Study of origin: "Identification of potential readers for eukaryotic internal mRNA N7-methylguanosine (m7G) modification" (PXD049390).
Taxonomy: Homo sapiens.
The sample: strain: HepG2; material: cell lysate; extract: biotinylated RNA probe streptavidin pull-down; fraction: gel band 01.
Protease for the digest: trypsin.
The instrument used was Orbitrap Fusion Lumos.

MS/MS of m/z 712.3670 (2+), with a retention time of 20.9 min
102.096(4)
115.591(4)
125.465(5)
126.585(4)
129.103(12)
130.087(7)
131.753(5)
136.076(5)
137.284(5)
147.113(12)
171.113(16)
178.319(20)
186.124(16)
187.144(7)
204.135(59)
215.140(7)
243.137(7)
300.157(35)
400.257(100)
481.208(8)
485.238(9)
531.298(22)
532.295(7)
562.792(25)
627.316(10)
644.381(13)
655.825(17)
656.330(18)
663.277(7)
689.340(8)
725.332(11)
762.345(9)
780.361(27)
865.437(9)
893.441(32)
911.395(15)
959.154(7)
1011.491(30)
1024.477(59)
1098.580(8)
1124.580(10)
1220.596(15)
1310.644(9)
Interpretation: IGELDDHLMPVGK (very strong, 99%)
Elemental formula: C62H102N16O20S | Matched intensity: 80% | Cleavages seen: 9 of 12 | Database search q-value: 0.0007 | Source protein: Endoribonuclease Dicer (DICER1, Q9UPY3) | Location: 705-717 | Taxon: Homo sapiens | Measured neutral mass: 1422.719 Da
Peak identities: y1-H2O at 129.103, y1-NH3 at 130.087, y1 at 147.113, b2 at 171.113, y2-H2O at 186.124, y2 at 204.135, internal EL-CO at 215.140, internal EL at 243.137, b3 at 300.157, y4 at 400.257, internal LDDH at 481.208, y5 at 531.298, y10^2 at 562.792, y11^2 at 627.316, y6 at 644.381, y12^2 at 655.825, y12^2 isotope at 656.330, b7-H2O at 762.345, b7 at 780.361, b8 at 893.441, y9 at 1011.491, b9 at 1024.477, y10 at 1124.580, b11 at 1220.596, y12 at 1310.644